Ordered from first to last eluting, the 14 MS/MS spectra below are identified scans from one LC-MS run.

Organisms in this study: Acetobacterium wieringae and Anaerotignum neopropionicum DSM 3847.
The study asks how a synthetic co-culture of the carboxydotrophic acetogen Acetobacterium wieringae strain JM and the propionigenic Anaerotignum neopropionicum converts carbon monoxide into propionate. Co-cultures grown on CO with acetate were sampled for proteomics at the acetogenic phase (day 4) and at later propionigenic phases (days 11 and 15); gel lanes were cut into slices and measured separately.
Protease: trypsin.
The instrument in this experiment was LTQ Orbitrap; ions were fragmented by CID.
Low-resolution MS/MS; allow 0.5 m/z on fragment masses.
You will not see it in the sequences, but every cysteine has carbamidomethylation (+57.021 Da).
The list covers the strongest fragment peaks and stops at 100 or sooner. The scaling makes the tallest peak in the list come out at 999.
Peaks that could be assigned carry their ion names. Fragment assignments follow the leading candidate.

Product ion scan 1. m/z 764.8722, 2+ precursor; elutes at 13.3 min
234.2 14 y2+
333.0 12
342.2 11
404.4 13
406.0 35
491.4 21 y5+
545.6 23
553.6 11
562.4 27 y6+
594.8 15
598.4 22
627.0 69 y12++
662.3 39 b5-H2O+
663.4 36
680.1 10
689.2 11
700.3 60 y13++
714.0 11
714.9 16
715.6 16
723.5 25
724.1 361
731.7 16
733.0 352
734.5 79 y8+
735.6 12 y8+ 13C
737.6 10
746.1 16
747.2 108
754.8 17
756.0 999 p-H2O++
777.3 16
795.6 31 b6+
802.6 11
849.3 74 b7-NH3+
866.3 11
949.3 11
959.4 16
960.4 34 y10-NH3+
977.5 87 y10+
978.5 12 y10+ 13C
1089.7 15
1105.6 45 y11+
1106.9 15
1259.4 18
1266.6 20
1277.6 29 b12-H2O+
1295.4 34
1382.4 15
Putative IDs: {"EFM(ox)KQDATASAVSK": "99%"}
Share of listed intensity explained: 55%; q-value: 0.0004; Order not shown by the fragments: Q5-D6, A7-T8, S10-V12, S13-K14

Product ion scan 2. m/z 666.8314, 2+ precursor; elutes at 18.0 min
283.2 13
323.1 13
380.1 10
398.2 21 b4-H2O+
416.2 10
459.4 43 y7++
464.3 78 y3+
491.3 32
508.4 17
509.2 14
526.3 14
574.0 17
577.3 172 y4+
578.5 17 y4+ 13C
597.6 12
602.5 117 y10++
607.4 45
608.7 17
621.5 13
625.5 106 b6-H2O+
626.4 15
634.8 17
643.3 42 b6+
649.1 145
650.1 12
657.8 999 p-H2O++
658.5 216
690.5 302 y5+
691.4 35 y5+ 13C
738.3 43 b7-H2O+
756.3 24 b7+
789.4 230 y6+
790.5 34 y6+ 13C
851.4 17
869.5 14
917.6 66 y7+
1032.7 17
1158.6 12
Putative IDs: {"EGNDKVILCER": "99%"}
Share of listed intensity explained: 77%; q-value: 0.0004; Order not shown by the fragments: G2-D4, C9-R11

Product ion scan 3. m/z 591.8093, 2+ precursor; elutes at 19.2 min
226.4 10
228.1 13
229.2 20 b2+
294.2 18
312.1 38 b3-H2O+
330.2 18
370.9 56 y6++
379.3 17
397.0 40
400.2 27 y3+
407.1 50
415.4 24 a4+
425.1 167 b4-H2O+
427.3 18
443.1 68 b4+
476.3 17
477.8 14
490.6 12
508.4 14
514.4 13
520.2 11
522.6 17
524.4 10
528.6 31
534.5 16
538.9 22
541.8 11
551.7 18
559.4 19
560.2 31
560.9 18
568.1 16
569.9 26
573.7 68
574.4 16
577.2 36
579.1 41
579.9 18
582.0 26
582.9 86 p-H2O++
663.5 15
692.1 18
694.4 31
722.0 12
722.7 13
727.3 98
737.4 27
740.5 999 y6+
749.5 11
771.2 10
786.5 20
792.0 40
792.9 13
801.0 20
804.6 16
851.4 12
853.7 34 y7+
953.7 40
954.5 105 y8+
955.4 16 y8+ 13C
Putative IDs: {"EVTIPENPQR": "99%"}
Share of listed intensity explained: 60%; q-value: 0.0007; Order not shown by the fragments: E1-V2, P5-N7, P8-R10

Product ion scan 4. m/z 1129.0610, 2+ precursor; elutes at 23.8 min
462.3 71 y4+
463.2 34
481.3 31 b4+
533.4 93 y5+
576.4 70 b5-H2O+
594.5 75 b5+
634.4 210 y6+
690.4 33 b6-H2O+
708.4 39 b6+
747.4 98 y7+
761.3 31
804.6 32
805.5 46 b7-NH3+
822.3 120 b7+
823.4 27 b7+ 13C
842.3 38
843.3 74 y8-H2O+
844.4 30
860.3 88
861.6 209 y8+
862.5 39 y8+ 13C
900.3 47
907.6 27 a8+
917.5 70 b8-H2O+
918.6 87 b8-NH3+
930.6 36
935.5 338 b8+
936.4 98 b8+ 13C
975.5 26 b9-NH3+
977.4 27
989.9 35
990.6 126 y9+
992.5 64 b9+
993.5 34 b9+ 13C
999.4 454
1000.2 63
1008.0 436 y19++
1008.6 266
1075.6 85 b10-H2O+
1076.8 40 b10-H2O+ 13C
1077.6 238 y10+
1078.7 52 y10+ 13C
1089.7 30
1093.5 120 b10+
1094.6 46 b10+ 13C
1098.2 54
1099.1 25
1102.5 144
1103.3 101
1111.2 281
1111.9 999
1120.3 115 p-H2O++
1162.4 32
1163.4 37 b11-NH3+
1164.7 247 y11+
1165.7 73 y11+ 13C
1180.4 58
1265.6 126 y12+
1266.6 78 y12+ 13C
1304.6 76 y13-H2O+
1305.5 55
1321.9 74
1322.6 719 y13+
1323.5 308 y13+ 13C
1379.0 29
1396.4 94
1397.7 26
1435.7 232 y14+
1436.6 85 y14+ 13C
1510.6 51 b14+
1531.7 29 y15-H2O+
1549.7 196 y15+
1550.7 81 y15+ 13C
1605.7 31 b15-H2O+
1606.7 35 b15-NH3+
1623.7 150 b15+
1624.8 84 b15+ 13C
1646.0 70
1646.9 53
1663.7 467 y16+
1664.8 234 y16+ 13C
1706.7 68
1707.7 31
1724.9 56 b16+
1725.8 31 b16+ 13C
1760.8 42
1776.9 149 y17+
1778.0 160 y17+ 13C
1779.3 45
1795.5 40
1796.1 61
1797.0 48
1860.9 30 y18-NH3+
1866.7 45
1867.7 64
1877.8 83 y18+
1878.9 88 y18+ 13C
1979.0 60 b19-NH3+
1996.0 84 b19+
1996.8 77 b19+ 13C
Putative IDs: {"LEHTINNLGTSSENLTAAESR": "99%"}
Share of listed intensity explained: 66%; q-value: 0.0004; Order not shown by the fragments: L1-E2, A18-E19, S20-R21

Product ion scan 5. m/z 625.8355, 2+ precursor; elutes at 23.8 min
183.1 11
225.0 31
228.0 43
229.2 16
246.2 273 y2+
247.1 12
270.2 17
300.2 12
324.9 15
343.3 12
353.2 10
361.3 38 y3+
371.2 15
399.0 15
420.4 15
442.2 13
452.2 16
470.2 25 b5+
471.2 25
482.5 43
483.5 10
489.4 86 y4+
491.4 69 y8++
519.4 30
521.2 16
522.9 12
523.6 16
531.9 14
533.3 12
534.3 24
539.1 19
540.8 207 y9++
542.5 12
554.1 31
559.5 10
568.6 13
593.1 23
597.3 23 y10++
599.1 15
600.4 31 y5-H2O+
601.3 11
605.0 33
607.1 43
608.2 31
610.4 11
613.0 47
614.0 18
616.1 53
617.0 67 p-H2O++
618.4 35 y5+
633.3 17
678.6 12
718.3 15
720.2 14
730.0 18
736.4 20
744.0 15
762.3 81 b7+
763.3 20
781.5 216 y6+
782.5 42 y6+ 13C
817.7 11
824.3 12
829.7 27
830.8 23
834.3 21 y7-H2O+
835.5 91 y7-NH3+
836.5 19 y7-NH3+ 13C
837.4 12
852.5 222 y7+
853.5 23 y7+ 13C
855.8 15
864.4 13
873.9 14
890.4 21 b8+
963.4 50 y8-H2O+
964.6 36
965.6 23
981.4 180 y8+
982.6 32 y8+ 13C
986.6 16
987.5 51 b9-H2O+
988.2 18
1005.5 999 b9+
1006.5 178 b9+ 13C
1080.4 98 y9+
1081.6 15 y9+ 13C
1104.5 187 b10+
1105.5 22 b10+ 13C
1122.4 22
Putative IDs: {"GIVEAYEKDVK": "99%"}
Share of listed intensity explained: 74%; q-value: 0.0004; Order not shown by the fragments: none

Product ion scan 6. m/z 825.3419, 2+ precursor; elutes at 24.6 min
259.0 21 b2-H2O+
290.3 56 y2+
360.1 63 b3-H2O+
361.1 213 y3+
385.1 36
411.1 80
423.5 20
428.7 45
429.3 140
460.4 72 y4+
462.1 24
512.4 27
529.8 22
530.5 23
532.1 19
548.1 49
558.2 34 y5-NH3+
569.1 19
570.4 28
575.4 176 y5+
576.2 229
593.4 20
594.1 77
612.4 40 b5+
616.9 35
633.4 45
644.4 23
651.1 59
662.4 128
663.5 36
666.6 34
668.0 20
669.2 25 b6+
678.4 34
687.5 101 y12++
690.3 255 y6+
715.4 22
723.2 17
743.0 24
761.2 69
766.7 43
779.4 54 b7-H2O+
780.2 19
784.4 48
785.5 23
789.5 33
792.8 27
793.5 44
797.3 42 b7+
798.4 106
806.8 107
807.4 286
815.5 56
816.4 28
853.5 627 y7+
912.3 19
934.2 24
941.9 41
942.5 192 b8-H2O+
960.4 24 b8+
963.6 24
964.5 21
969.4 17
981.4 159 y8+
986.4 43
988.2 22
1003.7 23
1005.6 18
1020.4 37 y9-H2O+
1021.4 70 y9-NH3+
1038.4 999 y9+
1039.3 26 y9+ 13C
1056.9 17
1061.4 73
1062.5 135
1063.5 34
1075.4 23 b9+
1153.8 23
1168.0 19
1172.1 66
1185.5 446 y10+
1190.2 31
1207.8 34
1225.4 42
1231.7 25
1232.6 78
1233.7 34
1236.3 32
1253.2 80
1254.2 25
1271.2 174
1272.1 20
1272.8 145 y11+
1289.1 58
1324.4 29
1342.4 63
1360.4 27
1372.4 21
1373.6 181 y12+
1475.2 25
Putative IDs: {"EM(ox)TSFGQYDDVADR": "99%"}
Share of listed intensity explained: 53%; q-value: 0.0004; Order not shown by the fragments: E1-M2, D13-R14

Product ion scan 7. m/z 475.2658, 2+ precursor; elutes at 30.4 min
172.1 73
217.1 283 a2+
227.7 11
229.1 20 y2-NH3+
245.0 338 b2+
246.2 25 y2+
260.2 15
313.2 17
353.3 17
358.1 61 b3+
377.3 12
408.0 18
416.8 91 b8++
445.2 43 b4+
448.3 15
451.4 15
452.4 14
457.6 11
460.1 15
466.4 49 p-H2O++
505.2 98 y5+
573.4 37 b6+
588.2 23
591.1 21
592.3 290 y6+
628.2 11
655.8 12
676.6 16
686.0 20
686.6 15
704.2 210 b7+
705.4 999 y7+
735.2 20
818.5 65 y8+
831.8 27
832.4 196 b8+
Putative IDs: {"MIISGAMKV": "99%"}
Share of listed intensity explained: 87%; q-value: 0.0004; Order not shown by the fragments: G5-A6

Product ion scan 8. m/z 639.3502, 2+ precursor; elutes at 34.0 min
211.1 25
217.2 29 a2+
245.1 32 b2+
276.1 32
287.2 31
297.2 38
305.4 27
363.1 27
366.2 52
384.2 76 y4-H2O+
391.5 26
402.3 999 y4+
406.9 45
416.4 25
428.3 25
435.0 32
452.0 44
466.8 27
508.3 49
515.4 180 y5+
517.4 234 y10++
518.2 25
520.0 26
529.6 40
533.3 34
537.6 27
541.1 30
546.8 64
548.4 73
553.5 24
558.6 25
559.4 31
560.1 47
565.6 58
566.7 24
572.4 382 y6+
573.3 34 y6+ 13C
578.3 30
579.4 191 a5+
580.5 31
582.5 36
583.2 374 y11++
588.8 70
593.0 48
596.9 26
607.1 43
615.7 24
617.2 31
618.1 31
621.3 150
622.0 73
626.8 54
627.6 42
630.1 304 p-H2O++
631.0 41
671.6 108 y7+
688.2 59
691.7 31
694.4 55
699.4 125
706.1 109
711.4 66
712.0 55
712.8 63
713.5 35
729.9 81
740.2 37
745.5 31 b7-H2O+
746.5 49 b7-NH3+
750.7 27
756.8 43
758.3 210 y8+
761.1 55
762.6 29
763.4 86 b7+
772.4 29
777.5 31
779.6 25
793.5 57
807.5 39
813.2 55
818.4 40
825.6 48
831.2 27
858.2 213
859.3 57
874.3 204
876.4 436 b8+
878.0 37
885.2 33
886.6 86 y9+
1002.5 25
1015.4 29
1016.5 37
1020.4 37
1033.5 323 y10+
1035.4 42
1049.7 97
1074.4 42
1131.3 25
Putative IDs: {"IMFQSVGIPTGK": "99%"}
Share of listed intensity explained: 52%; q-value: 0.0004; Order not shown by the fragments: P9-K12

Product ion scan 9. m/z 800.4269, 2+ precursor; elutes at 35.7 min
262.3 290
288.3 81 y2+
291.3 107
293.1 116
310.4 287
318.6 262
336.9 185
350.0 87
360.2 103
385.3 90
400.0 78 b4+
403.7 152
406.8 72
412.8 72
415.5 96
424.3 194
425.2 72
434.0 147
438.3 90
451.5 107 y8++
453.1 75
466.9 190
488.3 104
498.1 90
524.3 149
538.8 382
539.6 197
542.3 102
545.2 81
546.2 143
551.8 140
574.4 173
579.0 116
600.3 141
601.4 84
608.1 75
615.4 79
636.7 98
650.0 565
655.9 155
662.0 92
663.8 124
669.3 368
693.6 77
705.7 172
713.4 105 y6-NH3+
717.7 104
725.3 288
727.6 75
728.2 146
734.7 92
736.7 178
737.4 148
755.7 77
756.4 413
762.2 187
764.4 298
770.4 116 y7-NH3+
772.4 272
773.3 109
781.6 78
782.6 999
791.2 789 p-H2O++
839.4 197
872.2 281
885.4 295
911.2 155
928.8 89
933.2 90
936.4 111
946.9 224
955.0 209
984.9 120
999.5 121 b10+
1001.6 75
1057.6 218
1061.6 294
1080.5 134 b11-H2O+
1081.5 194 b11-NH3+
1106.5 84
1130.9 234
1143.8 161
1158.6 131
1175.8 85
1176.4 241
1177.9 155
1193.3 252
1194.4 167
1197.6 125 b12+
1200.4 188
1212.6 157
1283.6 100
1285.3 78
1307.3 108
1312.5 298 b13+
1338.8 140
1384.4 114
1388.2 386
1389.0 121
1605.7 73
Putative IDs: {"NTLAGELNGEVVDIR": "90%"}
Share of listed intensity explained: 12%; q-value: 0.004; Order not shown by the fragments: N1-A4, G5-L7, N8-E10, I14-R15

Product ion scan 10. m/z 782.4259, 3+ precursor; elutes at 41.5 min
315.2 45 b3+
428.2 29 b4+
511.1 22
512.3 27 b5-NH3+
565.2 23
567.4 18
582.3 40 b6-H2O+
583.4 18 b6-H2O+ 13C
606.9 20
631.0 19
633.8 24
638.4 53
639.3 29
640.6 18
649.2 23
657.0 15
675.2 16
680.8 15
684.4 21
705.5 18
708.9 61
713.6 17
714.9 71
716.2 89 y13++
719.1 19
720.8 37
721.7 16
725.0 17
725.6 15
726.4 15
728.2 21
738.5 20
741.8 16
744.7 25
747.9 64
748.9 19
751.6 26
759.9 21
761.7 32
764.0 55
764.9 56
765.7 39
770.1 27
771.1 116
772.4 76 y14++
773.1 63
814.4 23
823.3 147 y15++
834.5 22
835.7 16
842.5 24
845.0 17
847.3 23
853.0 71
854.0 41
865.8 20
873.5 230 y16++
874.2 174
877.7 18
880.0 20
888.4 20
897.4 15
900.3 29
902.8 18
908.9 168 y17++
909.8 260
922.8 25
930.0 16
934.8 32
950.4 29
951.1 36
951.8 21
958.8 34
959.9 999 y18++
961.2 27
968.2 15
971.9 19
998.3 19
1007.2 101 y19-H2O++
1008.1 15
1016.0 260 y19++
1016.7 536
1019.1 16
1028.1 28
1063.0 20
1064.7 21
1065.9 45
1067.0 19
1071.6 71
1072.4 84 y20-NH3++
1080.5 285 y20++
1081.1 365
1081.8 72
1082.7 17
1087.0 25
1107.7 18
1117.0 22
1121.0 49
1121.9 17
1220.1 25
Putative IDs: {"NAELTATTIVNDAVKEGETLKK": "90%"}
Share of listed intensity explained: 41%; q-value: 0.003; Order not shown by the fragments: N1-A2, V10-K22

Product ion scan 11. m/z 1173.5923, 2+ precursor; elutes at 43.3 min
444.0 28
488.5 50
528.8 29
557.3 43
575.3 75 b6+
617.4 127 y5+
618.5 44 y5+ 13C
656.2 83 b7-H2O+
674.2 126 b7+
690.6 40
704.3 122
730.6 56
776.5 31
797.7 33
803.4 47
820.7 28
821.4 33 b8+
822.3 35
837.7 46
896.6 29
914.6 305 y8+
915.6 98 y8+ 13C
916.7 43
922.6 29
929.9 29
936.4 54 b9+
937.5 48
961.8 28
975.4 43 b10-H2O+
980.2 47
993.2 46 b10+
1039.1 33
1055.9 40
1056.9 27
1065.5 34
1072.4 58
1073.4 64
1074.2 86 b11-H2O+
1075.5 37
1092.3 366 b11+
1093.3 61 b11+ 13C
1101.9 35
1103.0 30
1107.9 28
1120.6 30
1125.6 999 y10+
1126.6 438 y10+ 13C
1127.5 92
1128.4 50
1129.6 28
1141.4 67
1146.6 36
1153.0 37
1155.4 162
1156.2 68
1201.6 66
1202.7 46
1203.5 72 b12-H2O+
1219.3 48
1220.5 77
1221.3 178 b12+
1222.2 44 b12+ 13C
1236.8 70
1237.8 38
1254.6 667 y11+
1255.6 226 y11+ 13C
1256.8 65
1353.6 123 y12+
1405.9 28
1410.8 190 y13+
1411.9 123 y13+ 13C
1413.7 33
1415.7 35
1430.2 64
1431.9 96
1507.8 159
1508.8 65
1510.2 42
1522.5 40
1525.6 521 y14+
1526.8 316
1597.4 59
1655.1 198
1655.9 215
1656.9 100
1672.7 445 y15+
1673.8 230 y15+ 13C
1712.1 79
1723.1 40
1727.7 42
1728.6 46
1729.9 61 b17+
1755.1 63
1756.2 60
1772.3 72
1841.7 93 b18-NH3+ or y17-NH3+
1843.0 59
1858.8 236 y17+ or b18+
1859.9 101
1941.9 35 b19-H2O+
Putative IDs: {"AGMEVSVFDGVEPNPSIETVIR": "99%"}
Share of listed intensity explained: 60%; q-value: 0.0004; Order not shown by the fragments: A1-S6, P13-N14, P15-I17, E18-R22

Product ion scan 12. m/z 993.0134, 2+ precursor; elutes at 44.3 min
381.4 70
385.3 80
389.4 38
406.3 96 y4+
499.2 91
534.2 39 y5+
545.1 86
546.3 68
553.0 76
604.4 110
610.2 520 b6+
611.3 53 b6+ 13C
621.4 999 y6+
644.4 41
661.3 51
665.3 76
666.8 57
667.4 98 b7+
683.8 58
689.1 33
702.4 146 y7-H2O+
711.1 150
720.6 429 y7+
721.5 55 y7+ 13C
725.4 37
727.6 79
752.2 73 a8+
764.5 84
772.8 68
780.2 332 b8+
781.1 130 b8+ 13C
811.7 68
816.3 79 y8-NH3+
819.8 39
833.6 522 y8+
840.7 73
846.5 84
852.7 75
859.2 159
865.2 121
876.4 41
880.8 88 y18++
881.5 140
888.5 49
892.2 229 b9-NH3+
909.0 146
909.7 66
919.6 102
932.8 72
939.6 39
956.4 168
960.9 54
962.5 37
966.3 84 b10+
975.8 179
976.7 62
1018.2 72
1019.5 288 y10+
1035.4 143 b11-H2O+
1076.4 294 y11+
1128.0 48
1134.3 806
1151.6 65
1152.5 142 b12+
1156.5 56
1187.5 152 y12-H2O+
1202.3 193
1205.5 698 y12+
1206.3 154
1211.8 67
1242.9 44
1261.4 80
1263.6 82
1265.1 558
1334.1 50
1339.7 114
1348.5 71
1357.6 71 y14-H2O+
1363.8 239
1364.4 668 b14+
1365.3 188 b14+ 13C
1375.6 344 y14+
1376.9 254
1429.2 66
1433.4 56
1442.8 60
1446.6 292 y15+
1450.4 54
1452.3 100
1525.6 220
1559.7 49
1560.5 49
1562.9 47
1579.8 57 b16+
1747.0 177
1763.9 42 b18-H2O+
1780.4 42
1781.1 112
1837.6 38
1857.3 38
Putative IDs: {"(pyro)-QIAENAGLEGSVIVSQMAGK": "90%"}
Share of listed intensity explained: 51%; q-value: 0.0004; Order not shown by the fragments: Q1-I2, A3-N5, S11-V12, M17-K20

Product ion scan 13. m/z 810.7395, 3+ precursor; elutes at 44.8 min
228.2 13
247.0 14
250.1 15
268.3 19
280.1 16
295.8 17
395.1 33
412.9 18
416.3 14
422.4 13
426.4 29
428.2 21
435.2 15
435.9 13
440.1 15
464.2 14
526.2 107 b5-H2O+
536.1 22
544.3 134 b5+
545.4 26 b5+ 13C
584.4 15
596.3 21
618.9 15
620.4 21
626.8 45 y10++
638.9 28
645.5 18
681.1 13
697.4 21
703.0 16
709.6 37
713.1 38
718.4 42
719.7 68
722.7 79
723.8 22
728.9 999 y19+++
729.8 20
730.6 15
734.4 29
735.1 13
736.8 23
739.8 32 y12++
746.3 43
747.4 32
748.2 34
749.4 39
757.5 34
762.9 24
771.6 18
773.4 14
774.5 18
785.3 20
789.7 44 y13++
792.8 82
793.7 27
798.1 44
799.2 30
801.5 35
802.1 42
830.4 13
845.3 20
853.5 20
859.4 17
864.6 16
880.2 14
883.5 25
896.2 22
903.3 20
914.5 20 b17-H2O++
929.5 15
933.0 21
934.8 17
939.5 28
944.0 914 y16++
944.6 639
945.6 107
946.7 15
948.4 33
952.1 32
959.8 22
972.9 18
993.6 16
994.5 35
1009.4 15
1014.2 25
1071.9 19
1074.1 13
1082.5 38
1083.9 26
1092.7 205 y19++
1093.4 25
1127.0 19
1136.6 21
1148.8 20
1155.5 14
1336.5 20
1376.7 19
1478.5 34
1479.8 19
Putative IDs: {"MDPTVPLVVPEVNPEDLDWHK": "90%"}
Share of listed intensity explained: 47%; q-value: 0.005; Order not shown by the fragments: M1-D2, P3-V5, P6-V8, P10-E11, V12-K21

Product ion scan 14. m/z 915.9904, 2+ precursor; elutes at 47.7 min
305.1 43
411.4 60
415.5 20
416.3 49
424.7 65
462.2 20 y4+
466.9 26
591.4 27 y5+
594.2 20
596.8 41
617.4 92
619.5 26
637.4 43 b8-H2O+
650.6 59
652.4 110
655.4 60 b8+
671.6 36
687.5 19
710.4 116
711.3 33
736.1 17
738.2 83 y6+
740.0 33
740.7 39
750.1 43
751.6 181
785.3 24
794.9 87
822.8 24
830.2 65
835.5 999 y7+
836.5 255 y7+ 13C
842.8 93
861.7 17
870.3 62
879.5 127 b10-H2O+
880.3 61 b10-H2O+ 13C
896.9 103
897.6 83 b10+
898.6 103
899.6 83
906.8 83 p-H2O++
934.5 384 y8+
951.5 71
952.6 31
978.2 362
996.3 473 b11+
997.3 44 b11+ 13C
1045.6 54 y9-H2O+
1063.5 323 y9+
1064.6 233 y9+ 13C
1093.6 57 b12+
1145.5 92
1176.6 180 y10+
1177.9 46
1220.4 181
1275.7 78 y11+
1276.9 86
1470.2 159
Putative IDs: {"GAAATIAVLEVPFEEASR": "90%"}
Share of listed intensity explained: 57%; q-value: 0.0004; Order not shown by the fragments: G1-A7, E15-R18